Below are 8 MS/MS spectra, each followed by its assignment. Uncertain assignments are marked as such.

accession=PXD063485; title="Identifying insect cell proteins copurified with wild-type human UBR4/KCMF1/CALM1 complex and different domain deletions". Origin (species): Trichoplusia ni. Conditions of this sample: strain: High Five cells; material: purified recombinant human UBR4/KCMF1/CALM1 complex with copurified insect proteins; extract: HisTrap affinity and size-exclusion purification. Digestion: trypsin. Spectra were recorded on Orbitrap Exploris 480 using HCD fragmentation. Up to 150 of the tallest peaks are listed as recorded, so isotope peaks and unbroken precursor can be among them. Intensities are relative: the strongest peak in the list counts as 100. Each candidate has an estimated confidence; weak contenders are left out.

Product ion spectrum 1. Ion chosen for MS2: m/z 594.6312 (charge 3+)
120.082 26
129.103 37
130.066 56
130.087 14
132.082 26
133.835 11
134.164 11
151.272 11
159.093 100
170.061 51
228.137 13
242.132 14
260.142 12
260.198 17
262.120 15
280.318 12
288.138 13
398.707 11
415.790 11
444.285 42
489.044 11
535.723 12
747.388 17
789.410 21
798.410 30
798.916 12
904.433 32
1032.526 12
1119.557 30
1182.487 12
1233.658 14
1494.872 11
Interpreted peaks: 260.198 (y(2)), 444.285 (y(4)), 789.410 (y(7)), 904.433 (y(8)), 1032.526 (y(9)), 1119.557 (y(10)), 747.388 (y(13)(2+)), 288.138 (b(2)), 129.103 (y(1)-18), 130.087 (y(1)-17), 260.142 (a(2)), 228.137 (int(NL)), 262.120 (int(FN)), 120.082 (F immonium), 159.093 (W immonium)
Best hit: WTFNLSKDDETPSLK picked at isotope +1 (99%)
Intensity explained: 56%
Cleavages seen: 7 of 14
Protein: non-specific protein-tyrosine kinase (LOC113495033, A0A7E5VM51)
Protein positions: 301-315
Protein's organism: Trichoplusia ni
Order taken from the database: W1-T2, F3-L5, D9-T11, P12-S13, L14-K15

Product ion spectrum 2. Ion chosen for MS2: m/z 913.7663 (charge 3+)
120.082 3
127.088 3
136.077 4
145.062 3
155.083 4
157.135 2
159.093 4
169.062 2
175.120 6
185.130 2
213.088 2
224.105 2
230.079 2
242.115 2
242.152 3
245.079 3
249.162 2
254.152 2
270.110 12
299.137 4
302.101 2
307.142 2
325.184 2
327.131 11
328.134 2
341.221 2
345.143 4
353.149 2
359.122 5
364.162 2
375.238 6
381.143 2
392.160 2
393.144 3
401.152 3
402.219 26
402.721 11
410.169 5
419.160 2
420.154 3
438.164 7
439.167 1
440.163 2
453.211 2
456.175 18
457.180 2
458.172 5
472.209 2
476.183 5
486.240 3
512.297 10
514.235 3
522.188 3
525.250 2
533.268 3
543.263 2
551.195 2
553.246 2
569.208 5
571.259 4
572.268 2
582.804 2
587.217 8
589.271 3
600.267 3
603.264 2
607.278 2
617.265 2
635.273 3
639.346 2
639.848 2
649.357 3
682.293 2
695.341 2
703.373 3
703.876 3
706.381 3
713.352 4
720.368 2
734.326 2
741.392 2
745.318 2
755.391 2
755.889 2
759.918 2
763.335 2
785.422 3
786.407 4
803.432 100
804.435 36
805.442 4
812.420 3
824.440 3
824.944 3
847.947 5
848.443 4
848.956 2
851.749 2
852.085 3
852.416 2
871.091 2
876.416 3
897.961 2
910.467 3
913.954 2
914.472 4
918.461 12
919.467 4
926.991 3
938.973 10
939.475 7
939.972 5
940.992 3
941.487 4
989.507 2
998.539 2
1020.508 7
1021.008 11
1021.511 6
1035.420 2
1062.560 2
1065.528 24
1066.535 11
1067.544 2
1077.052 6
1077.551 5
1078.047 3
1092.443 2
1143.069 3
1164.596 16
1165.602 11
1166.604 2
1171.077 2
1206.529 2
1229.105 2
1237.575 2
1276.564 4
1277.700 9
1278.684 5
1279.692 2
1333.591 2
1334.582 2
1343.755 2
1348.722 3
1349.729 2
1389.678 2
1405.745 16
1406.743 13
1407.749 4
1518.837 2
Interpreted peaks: -
Best hit: unassigned

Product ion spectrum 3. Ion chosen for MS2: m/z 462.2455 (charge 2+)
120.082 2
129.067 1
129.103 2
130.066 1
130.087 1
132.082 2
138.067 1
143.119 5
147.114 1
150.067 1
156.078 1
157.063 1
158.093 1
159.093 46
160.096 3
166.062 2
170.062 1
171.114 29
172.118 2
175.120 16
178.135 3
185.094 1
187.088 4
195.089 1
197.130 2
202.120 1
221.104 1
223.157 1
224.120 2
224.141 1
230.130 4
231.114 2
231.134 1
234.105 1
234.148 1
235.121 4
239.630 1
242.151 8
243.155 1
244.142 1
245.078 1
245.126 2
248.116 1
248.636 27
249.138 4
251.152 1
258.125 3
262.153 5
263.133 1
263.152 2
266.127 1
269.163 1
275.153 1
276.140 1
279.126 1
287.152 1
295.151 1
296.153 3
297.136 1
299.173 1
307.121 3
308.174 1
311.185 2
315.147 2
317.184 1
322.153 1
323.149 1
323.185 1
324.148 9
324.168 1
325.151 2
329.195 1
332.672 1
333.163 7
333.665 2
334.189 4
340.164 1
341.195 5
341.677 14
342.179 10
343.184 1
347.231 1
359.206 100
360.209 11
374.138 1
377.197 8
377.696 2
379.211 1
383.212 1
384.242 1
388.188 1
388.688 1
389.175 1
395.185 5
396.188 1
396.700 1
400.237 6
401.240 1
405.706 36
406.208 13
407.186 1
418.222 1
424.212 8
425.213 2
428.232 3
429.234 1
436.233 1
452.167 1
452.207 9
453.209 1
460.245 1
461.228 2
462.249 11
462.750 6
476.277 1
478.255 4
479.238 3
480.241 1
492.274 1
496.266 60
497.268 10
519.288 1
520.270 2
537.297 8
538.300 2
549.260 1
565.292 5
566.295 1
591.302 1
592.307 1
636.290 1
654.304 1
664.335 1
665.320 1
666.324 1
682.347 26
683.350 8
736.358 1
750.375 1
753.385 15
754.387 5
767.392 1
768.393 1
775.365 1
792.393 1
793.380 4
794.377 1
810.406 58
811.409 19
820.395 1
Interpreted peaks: 175.120 (y(1)), 262.153 (y(2)), 359.206 (y(3)), 496.266 (y(4)), 248.636 (y(4)(2+)), 682.347 (y(5)), 341.677 (y(5)(2+)), 753.385 (y(6)), 377.197 (y(6)(2+)), 810.406 (y(7)), 405.706 (y(7)(2+)), 171.114 (b(2)), 242.151 (b(3)), 428.232 (b(4)), 565.292 (b(5)), 158.093 (y(1)-17), 244.142 (y(2)-18), 245.126 (y(2)-17), 341.195 (y(3)-18), 478.255 (y(4)-18), 479.238 (y(4)-17), 239.630 (y(4)-18(2+)), 664.335 (y(5)-18), 665.320 (y(5)-17), 332.672 (y(5)-18(2+)), 333.163 (y(5)-17(2+)), 736.358 (y(6)-17), 792.393 (y(7)-18), 793.380 (y(7)-17), 396.700 (y(7)-18(2+)), 224.141 (b(3)-18), 143.119 (a(2)), 400.237 (a(4)), 537.297 (a(5)), 462.249 (parent(2+)), 129.067 (int(GA)), 185.094 (int(PS)), 230.130 (int(AW-28)), 235.121 (int(HP)), 258.125 (int(AW)), 296.153 (int(WH-28)), 315.147 (int(GAW)), 322.153 (int(HPS)), 324.148 (int(WH)), 395.185 (int(AWH)), 452.207 (int(GAWH)), 159.093 (W immonium), 160.096 (W immonium 13C), 172.118 (b(2) 13C), 231.134 (int(AW-28) 13C), 243.155 (b(3) 13C), 249.138 (y(4)(2+) 13C), 325.151 (int(WH) 13C), 333.665 (y(5)-17(2+) 13C), 342.179 (y(5)(2+) 13C), 360.209 (y(3) 13C), 377.696 (y(6)(2+) 13C), 396.188 (int(AWH) 13C), 401.240 (a(4) 13C), 406.208 (y(7)(2+) 13C), 429.234 (b(4) 13C), 453.209 (int(GAWH) 13C), 462.750 (parent(2+) 13C), 480.241 (y(4)-17 13C), 497.268 (y(4) 13C), 538.300 (a(5) 13C), 566.295 (b(5) 13C), 666.324 (y(5)-17 13C), 683.350 (y(5) 13C), 754.387 (y(6) 13C), 794.377 (y(7)-17 13C), 811.409 (y(7) 13C)
Best hit: IGAWHPSR (99%)
Intensity explained: 88%
Cleavages seen: 7 of 7
Protein: 60S ribosomal protein L3 (LOC113506956, A0A7E5WYP5)
Protein positions: 254-261
Protein's organism: Trichoplusia ni
Order taken from the database: none

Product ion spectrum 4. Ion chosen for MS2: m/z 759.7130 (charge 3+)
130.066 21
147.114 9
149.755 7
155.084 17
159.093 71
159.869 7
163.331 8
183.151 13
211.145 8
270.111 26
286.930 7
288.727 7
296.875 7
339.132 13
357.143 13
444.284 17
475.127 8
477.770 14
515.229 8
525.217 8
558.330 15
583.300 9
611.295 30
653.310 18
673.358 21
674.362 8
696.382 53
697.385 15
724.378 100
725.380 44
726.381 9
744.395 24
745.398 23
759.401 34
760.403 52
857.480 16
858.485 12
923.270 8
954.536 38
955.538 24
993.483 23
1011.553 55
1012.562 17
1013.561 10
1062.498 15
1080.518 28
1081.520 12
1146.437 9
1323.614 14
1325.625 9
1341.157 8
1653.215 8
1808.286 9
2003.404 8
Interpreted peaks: 147.114 (y(1)), 444.284 (y(4)), 558.330 (y(5)), 673.358 (y(6)), 744.395 (y(7)), 857.480 (y(8)), 954.536 (y(9)), 477.770 (y(9)(2+)), 1011.553 (y(10)), 611.295 (b(6)), 724.378 (b(7)), 993.483 (b(10)), 1080.518 (b(11)), 1323.614 (b(13)), 1062.498 (b(11)-18), 653.310 (b(13)-18(2+)), 583.300 (a(6)), 696.382 (a(7)), 155.084 (int(GP)), 183.151 (int(LP-28)), 211.145 (int(LP)), 270.111 (int(PGD)), 357.143 (int(PGDS)), 159.093 (W immonium), 674.362 (y(6) 13C), 697.385 (a(7) 13C), 725.380 (b(7) 13C), 726.381 (b(7) 13C2), 745.398 (y(7) 13C), 858.485 (y(8) 13C), 955.538 (y(9) 13C), 1012.562 (y(10) 13C), 1013.561 (y(10) 13C2), 1081.520 (b(11) 13C)
Best hit: (carb)-DRAGPALPGDSWGPLADNPTVK (45%)

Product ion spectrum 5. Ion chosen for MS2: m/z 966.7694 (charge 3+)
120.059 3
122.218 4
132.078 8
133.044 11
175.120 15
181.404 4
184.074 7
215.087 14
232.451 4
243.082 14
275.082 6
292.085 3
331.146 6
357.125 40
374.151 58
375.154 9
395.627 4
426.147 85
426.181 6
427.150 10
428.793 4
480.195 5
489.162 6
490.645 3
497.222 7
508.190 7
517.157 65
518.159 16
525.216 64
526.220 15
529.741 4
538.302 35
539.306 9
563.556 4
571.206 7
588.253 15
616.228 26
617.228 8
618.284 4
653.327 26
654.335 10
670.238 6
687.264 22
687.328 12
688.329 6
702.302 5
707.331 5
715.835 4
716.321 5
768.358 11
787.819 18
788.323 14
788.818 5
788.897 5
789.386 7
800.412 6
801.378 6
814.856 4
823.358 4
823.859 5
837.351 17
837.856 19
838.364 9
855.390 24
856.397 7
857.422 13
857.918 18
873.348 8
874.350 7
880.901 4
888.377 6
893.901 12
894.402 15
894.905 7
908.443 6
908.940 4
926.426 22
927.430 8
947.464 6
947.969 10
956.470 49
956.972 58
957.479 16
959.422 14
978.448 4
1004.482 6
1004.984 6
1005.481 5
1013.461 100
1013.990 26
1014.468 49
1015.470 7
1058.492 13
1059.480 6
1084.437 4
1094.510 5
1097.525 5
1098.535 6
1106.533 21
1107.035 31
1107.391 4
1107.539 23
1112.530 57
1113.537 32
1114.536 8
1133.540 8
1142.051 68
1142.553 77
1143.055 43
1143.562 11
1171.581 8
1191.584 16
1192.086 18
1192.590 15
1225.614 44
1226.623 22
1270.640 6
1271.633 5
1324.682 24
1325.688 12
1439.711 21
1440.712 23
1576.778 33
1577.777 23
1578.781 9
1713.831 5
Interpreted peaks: 175.120 (y(1)), 538.302 (y(4)), 653.327 (y(5)), 768.358 (y(6)), 855.390 (y(7)), 926.426 (y(8)), 1013.461 (y(9)), 1112.530 (y(10)), 1225.614 (y(11)), 1324.682 (y(12)), 1439.711 (y(13)), 1576.778 (y(14)), 788.897 (y(14)(2+)), 1713.831 (y(15)), 857.422 (y(15)(2+)), 956.470 (y(17)(2+)), 1106.533 (y(19)(2+)), 1142.051 (y(20)(2+)), 1191.584 (y(21)(2+)), 243.082 (b(2)), 357.125 (b(3)), 517.157 (b(4)), 616.228 (b(5)), 687.264 (b(6)), 873.348 (b(7)), 1084.437 (b(9)), 787.819 (b(13)(2+)), 837.351 (b(14)(2+)), 893.901 (b(15)(2+)), 1094.510 (y(10)-18), 947.464 (y(17)-18(2+)), 1004.482 (y(18)-18(2+)), 1097.525 (y(19)-18(2+)), 1133.540 (y(20)-17(2+)), 670.238 (b(6)-17), 215.087 (a(2)), 489.162 (a(4)), 275.082 (int(NC(cam))), 331.146 (int(C(cam)VA)), 374.151 (int(VNC(cam))), 588.253 (int(PTHHD)), 687.328 (int(PTHHDV)), 133.044 (C(cam) immonium), 375.154 (int(VNC(cam)) 13C), 518.159 (b(4) 13C), 539.306 (y(4) 13C), 617.228 (b(5) 13C), 654.335 (y(5) 13C), 688.329 (int(PTHHDV) 13C), 788.323 (b(13)(2+) 13C), 837.856 (b(14)(2+) 13C), 838.364 (b(14)(2+) 13C2), 856.397 (y(7) 13C), 857.918 (y(15)(2+) 13C), 874.350 (b(7) 13C), 894.402 (b(15)(2+) 13C), 894.905 (b(15)(2+) 13C2), 927.430 (y(8) 13C), 947.969 (y(17)-18(2+) 13C), 956.972 (y(17)(2+) 13C), 957.479 (y(17)(2+) 13C2), 1004.984 (y(18)-18(2+) 13C), 1005.481 (y(18)-18(2+) 13C2), 1014.468 (y(9) 13C), 1015.470 (y(9) 13C2), 1107.035 (y(19)(2+) 13C), 1107.539 (y(19)(2+) 13C2), 1113.537 (y(10) 13C), 1114.536 (y(10) 13C2), 1142.553 (y(20)(2+) 13C), 1143.055 (y(20)(2+) 13C2), 1143.562 (y(20)(2+) 13C3), 1192.086 (y(21)(2+) 13C), 1192.590 (y(21)(2+) 13C2), 1226.623 (y(11) 13C), 1325.688 (y(12) 13C), 1440.712 (y(13) 13C), 1577.777 (y(14) 13C), 1578.781 (y(14) 13C2)
Best hit: C(pyrocam)VNC(cam)VAWNPTHHDVLVSASDDYSLR (75%)

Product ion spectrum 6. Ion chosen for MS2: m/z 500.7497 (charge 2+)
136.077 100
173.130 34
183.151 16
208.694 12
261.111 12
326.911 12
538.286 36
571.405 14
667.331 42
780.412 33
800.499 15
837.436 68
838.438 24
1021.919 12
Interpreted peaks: 538.286 (y(4)), 667.331 (y(5)), 780.412 (y(6)), 837.436 (y(7)), 136.077 (Y immonium), 838.438 (y(7) 13C)
Best hit: YGLECLFR (99%)
Intensity explained: 71%
Cleavages seen: 4 of 7
Protein: La-related protein 1-like (LOC113508673, A0A7E5X2W4)
Protein positions: 1105-1112
Protein's organism: Trichoplusia ni
Order taken from the database: C5-R8

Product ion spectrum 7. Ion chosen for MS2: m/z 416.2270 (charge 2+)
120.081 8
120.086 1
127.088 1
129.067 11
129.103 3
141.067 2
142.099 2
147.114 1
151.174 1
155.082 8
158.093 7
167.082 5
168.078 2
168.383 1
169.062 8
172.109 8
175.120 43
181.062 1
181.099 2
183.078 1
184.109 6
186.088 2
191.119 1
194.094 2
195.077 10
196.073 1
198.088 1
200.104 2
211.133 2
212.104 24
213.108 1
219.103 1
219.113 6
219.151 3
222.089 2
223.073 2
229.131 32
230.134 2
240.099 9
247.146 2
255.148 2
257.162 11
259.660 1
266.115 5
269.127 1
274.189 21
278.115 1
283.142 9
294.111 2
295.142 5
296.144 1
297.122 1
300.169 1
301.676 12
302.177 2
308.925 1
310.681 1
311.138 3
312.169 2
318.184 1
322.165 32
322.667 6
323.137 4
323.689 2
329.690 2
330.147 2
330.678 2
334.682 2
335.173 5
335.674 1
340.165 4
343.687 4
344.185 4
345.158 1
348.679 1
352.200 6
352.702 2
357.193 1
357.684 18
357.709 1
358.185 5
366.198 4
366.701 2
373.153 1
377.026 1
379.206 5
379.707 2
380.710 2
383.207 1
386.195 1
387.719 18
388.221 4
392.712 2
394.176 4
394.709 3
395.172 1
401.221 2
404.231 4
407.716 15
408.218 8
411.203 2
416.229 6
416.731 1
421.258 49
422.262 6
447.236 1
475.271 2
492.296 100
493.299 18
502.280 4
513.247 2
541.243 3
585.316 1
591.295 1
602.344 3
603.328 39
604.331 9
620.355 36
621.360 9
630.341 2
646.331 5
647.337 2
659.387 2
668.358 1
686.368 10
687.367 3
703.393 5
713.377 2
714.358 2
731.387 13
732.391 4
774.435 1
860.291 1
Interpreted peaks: 175.120 (y(1)), 274.189 (y(2)), 421.258 (y(3)), 492.296 (y(4)), 620.355 (y(5)), 310.681 (y(5)(2+)), 703.393 (y(6)), 352.200 (y(6)(2+)), 774.435 (y(7)), 387.719 (y(7)(2+)), 129.067 (b(2)), 212.104 (b(3)), 340.165 (b(4)), 411.203 (b(5)), 158.093 (y(1)-17), 257.162 (y(2)-17), 404.231 (y(3)-17), 475.271 (y(4)-17), 603.328 (y(5)-17), 686.368 (y(6)-17), 343.687 (y(6)-17(2+)), 379.206 (y(7)-17(2+)), 194.094 (b(3)-18), 323.137 (b(4)-17), 394.176 (b(5)-17), 541.243 (b(6)-17), 184.109 (a(3)), 312.169 (a(4)), 383.207 (a(5)), 407.716 (parent-17(2+)), 416.229 (parent(2+)), 127.088 (int(AT(-h2o)-28)), 155.082 (int(AT(-h2o))), 172.109 (int(QA-28)), 191.119 (int(AF-28)), 200.104 (int(QA)), 219.113 (int(AF)), 219.151 (int(FV-28)), 247.146 (int(FV)), 283.142 (int(AT(-h2o)Q)), 318.184 (int(AFV)), 120.081 (F immonium), 213.108 (b(3) 13C), 344.185 (y(6)-17(2+) 13C), 352.702 (y(6)(2+) 13C), 379.707 (y(7)-17(2+) 13C), 388.221 (y(7)(2+) 13C), 408.218 (parent-17(2+) 13C), 416.731 (parent(2+) 13C), 422.262 (y(3) 13C), 493.299 (y(4) 13C), 604.331 (y(5)-17 13C), 621.360 (y(5) 13C), 687.367 (y(6)-17 13C)
Best hit: GAT(-h2o)QAFVR (90%)
Intensity explained: 67%
Cleavages seen: 7 of 7
Protein: Kinesin-like protein KIF20B isoform X1 (LOC113499871, A0A7E5W7P1)
Protein positions: 284-291
Protein's organism: Trichoplusia ni
Order taken from the database: none

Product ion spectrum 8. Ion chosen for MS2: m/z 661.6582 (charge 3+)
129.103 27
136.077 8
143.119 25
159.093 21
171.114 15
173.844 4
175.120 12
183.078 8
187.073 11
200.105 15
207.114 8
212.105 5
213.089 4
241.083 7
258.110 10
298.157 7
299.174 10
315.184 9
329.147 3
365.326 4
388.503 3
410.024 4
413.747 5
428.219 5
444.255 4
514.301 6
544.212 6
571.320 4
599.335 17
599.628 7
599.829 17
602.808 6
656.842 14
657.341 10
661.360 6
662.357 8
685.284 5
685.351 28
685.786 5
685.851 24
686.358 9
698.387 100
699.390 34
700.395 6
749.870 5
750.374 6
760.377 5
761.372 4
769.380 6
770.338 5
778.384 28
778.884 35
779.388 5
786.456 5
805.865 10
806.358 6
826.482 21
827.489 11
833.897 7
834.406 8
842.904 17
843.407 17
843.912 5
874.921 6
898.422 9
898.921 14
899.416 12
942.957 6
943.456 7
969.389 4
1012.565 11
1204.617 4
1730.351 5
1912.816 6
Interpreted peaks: 175.120 (y(1)), 514.301 (y(4)), 698.387 (y(6)), 826.482 (y(7)), 413.747 (y(7)(2+)), 1012.565 (y(8)), 656.842 (y(12)(2+)), 685.351 (y(13)(2+)), 749.870 (y(14)(2+)), 778.384 (y(15)(2+)), 842.904 (y(16)(2+)), 171.114 (b(2)), 299.174 (b(3)), 428.219 (b(4)), 769.380 (y(15)-18(2+)), 833.897 (y(16)-18(2+)), 898.422 (y(17)-17(2+)), 143.119 (a(2)), 187.073 (int(EG)), 200.105 (int(AQ)), 258.110 (int(QE)), 315.184 (int(WK)), 329.147 (int(AQE)), 159.093 (W immonium), 657.341 (y(12)(2+) 13C), 685.851 (y(13)(2+) 13C), 686.358 (y(13)(2+) 13C2), 699.390 (y(6) 13C), 700.395 (y(6) 13C2), 750.374 (y(14)(2+) 13C), 778.884 (y(15)(2+) 13C), 779.388 (y(15)(2+) 13C2), 827.489 (y(7) 13C), 843.407 (y(16)(2+) 13C), 843.912 (y(16)(2+) 13C2), 898.921 (y(17)-17(2+) 13C), 899.416 (y(17)-17(2+) 13C2)
Best hit: VAQEGEGN(deam)GGAWKPSPLER (95%)
Intensity explained: 70%
Cleavages seen: 11 of 18
Protein: Protein purity of essence (LOC113494523, A0A7E5VK81)
Protein positions: 2529-2547
Protein's organism: Trichoplusia ni
Order taken from the database: V1-A2, N8-A11, P14-S15, P16-E18